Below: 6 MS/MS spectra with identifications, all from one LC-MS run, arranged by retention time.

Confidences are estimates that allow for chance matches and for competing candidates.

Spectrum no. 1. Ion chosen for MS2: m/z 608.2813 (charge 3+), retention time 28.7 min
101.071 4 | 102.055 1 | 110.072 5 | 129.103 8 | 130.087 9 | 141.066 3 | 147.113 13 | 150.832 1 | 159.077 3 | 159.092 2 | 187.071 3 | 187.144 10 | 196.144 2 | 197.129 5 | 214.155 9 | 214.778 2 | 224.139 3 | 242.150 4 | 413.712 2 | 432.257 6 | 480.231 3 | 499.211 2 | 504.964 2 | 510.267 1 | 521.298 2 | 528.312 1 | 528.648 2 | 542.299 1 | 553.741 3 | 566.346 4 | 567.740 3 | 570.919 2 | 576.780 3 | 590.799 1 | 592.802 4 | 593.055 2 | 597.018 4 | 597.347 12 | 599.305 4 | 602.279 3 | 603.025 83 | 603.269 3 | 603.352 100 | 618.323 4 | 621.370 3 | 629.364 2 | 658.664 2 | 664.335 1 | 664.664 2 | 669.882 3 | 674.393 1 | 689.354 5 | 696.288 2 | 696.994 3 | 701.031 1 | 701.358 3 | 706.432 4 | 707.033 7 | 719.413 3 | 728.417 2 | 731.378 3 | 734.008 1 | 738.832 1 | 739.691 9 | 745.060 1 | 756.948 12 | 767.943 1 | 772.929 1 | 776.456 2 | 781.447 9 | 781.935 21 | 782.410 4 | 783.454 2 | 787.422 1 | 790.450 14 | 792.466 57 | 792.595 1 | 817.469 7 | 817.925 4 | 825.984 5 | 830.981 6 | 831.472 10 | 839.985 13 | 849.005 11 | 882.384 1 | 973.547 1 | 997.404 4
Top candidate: RDAHWSEDHAADSRGL - fairly confident, 90%
Backbone bonds with an ion: 6 of 15
Order taken from the database: R1-H4, W5-E7, A11-D12, S13-L16
Peak annotations:
* 102.06 = imm. E
* 110.07 = imm. H
* 159.09 = imm. W
* 413.71 = y8^2
* 432.26 = y4
* 480.23 = b4
* 499.21 = b8^2
* 567.74 = b9^2
* 602.28 = precursor-H2O^3
* 618.32 = y6
* 689.35 = y7
* 696.29 = b12^2
* 882.38 = b7
* 997.40 = b8

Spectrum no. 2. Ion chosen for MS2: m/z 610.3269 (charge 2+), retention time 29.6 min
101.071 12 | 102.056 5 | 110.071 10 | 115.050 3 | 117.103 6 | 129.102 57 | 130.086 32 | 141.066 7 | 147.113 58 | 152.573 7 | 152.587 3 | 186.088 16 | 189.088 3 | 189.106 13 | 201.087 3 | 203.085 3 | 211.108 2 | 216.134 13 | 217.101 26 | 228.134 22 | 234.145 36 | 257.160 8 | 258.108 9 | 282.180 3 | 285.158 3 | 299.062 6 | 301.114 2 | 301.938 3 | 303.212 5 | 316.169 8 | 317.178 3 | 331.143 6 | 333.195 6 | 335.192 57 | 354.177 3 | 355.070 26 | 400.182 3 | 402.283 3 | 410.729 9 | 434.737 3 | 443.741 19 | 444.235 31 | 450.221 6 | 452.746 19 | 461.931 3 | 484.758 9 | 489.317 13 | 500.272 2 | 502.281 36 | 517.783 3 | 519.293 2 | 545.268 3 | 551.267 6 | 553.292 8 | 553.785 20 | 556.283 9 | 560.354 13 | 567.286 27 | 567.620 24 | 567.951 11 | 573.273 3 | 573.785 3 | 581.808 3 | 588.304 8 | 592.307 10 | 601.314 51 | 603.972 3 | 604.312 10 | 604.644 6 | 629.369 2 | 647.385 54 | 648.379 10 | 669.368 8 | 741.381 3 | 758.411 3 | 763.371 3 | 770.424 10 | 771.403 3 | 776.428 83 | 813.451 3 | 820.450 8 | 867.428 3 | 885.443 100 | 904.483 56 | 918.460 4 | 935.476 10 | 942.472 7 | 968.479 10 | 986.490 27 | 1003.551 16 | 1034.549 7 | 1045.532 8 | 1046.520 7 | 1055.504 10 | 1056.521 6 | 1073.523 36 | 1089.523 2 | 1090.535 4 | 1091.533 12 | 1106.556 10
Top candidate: LCVQESASVRK - confident, 99%
Backbone bonds with an ion: 10 of 10
Order taken from the database: none
Peak annotations:
* 101.07 = imm. Q
* 102.06 = imm. E
* 129.10 = y1-H2O
* 130.09 = y1-NH3
* 147.11 = y1
* 189.11 = a2
* 203.09 = internal-CV
* 217.10 = b2
* 228.13 = internal-VQ
* 258.11 = internal-QE
* 303.21 = y2
* 316.17 = b3
* 331.14 = internal-CVQ
* 402.28 = y3
* 443.74 = y8-H2O^2
* 444.24 = b4
* 452.75 = y8^2
* 489.32 = y4
* 502.28 = y9^2
* 545.27 = y10-NH3^2
* 553.79 = y10^2
* 560.35 = y5
* 573.27 = b5
* 601.31 = precursor-H2O^2
* 629.37 = y6-H2O
* 647.39 = y6
* 758.41 = y7-H2O
* 776.43 = y7
* 904.48 = y8
* 1003.55 = y9
* 1056.52 = b10-NH3
* 1089.52 = y10-NH3
* 1106.56 = y10

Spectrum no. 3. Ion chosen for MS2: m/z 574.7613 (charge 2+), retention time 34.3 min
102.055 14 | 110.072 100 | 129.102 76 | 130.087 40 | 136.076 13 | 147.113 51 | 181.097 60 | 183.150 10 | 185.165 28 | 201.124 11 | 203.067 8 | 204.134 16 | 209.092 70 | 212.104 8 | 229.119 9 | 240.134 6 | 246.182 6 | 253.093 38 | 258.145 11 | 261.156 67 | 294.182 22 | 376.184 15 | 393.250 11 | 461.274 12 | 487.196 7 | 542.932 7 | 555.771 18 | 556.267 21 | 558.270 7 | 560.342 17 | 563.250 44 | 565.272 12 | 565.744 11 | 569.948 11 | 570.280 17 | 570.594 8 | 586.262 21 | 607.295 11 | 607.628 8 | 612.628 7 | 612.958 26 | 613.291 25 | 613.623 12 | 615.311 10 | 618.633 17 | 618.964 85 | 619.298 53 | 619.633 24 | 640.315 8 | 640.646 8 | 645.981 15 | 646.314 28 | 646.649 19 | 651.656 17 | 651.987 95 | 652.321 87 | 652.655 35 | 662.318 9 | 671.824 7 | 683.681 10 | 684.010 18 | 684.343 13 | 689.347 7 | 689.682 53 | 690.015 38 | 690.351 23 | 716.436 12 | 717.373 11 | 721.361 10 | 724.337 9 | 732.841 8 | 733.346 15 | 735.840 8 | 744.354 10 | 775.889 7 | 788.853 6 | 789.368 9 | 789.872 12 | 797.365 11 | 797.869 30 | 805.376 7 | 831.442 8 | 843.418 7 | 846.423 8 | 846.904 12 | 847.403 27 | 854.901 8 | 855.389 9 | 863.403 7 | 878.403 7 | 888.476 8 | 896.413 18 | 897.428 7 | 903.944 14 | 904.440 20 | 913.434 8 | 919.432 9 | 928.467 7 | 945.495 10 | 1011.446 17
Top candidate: HDSFVPCSEK - fairly confident, 90%
Backbone bonds with an ion: 5 of 9
Order taken from the database: S3-F4, P6-E9
Peak annotations:
* 102.06 = imm. E
* 110.07 = imm. H
* 129.10 = y1-H2O
* 130.09 = y1-NH3
* 147.11 = y1
* 253.09 = b2
* 258.15 = y2-H2O
* 487.20 = b4
* 558.27 = a5
* 563.25 = y5
* 586.26 = b5
* 662.32 = y6
* 878.40 = y8-H2O
* 896.41 = y8
* 1011.45 = y9

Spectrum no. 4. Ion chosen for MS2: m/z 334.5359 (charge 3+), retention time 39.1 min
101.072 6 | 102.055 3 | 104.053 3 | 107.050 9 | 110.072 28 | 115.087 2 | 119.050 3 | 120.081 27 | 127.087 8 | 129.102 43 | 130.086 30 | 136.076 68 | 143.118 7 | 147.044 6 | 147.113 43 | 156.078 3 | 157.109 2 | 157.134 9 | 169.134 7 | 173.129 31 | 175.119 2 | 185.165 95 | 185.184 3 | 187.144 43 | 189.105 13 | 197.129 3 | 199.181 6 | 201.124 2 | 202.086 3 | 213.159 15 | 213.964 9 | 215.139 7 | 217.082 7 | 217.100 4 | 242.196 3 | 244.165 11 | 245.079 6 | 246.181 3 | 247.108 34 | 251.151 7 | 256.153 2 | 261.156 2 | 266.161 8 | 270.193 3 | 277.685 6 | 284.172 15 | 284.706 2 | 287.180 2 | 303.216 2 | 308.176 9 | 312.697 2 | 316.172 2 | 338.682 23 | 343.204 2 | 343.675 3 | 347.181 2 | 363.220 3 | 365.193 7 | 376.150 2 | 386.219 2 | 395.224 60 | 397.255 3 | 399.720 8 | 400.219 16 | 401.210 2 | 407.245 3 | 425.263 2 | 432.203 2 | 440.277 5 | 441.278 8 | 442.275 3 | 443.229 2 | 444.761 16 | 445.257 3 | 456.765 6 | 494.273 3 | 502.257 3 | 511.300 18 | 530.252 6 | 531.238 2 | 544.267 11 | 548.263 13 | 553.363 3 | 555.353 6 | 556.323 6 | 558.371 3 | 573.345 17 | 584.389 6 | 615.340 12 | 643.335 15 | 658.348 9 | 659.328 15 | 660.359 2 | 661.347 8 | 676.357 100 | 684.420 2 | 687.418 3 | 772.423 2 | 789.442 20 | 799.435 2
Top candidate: LVLCGRNVK - confident, 99%
Backbone bonds with an ion: 6 of 8
Order taken from the database: G5-N7
Peak annotations:
* 129.10 = y1-H2O
* 130.09 = y1-NH3
* 147.11 = y1
* 185.17 = a2
* 213.16 = b2
* 246.18 = y2
* 287.18 = y5^2
* 316.17 = internal-VLC
* 338.68 = y6^2
* 395.22 = y7^2
* 444.76 = y8^2
* 556.32 = y5-NH3
* 573.35 = y5
* 659.33 = y6-NH3
* 676.36 = y6
* 789.44 = y7

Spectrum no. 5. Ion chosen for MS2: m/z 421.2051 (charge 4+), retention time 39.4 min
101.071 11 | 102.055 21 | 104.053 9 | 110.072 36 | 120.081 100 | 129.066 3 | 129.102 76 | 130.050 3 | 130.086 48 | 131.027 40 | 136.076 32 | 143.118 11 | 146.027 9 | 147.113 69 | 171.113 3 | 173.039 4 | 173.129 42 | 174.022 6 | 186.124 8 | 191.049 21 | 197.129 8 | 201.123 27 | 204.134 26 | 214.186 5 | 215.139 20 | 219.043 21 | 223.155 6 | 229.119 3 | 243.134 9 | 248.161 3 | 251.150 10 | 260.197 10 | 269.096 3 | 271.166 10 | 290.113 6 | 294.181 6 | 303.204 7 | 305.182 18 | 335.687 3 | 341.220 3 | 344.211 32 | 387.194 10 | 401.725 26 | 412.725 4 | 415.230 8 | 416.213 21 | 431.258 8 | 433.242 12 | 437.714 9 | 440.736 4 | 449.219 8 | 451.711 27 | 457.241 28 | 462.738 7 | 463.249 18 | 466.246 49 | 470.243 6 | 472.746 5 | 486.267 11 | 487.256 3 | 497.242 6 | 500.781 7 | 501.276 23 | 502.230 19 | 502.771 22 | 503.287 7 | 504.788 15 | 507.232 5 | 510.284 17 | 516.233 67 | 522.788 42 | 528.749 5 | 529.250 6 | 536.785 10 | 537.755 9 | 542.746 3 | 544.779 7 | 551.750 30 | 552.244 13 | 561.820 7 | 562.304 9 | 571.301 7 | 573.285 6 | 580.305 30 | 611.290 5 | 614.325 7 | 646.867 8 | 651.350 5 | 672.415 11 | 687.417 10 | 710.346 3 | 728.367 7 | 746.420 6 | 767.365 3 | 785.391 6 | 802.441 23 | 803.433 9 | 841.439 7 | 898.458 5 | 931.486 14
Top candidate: RRLDECEEAFQGTK - confident, 99%
Backbone bonds with an ion: 10 of 13
Order taken from the database: R1-D4
Peak annotations:
* 101.07 = imm. Q
* 102.06 = imm. E
* 120.08 = imm. F
* 129.10 = y1-H2O
* 130.09 = y1-NH3
* 147.11 = y1
* 248.16 = y2
* 271.17 = b4^2
* 305.18 = y3
* 335.69 = b5^2
* 387.19 = b6^2
* 415.23 = y4-H2O
* 416.21 = y4-NH3
* 433.24 = y4
* 451.71 = b7^2
* 507.23 = b8-H2O^2
* 516.23 = b8^2
* 542.75 = b9-H2O^2
* 551.75 = b9^2
* 562.30 = y5-H2O
* 580.31 = y5
* 651.35 = y6

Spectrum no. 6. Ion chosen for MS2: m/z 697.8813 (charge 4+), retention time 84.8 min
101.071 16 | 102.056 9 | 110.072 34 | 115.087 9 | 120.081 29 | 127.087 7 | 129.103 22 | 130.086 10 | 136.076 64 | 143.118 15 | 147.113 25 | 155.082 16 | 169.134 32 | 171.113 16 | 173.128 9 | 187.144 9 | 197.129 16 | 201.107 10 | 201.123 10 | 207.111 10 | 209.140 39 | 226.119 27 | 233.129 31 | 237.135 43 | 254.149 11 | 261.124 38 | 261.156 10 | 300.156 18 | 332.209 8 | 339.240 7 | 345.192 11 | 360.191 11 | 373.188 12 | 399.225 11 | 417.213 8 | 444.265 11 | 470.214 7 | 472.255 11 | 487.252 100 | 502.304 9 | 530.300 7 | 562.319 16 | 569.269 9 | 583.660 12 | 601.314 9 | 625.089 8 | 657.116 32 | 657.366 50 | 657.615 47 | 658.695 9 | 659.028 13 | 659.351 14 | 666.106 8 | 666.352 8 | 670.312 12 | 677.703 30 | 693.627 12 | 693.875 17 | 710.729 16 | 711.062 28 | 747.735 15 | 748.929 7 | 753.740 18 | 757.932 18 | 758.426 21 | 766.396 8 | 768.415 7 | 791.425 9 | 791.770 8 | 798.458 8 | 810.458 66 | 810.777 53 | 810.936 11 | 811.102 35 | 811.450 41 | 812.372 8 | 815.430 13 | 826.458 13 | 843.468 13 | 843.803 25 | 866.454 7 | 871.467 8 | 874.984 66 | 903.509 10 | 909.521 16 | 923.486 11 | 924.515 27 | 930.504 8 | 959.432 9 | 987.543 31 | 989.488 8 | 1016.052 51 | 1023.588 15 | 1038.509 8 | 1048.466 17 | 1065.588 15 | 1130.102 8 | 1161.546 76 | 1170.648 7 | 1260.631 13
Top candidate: YPVGIEVGPQPHGVLRADILDQMRK - confident, 99%
Backbone bonds with an ion: 15 of 24
Order taken from the database: P9-Q10, V14-D18, I19-D21, Q22-R24
Peak annotations:
* 101.07 = imm. Q
* 102.06 = imm. E
* 110.07 = imm. H
* 129.10 = y1-H2O
* 130.09 = y1-NH3
* 136.08 = imm. Y
* 147.11 = y1
* 233.13 = a2
* 254.15 = internal-PVG
* 261.12 = b2
* 300.16 = internal-GIE
* 360.19 = b3
* 399.23 = internal-VGIE
* 417.21 = b4
* 502.30 = a5
* 530.30 = b5
* 562.32 = y4
* 583.66 = y15^3
* 657.12 = y24^4
* 657.37 = y24^4 iso1
* 657.62 = y24^4 iso2
* 658.70 = y17^3
* 659.03 = y17^3 iso1
* 659.35 = b6
* 666.35 = b13^2
* 677.70 = y18^3
* 693.63 = precursor-NH3^4
* 693.88 = precursor-NH3^4 iso1
* 710.73 = y19^3
* 711.06 = y19^3 iso1
* 748.93 = y13-H2O^2
* 753.74 = y20^3
* 757.93 = y13^2
* 791.43 = y21^3
* 815.43 = b8
* 826.46 = y14^2
* 843.47 = y23^3
* 843.80 = y23^3 iso1
* 874.98 = y15^2
* 903.51 = y7
* 930.50 = y16-NH3^2
* 987.54 = y17^2
* 1016.05 = y18^2
* 1065.59 = y19^2
* 1130.10 = y20^2

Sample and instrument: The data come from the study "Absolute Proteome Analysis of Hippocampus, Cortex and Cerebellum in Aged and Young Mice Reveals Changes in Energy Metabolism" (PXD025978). Sample from Mus musculus. Recorded for this sample: strain: C57BL/10J; extract: SDS lysate, MED FASP LysC and trypsin digest. Proteolytic enzyme: trypsin. Measured on Q Exactive HF (HCD).